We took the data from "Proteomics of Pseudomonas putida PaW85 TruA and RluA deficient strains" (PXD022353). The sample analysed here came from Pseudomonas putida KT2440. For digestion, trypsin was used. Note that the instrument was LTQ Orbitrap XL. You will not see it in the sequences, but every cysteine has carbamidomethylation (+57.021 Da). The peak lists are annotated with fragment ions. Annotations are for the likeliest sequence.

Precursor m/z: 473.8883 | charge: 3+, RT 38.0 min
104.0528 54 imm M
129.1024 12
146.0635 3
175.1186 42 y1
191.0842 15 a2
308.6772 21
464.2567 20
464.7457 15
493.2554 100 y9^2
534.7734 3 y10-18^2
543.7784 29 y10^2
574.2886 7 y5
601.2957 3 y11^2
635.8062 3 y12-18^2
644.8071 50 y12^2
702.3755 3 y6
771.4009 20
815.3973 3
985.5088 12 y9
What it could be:
* MSDTPGEKVEGNR [0.99]
Formula: C56H94N18O23S
Share of listed intensity explained: 77%
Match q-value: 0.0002
From protein: Transcriptional accessory protein (yhgF, Q88R88)
Measured neutral mass: 1418.643 Da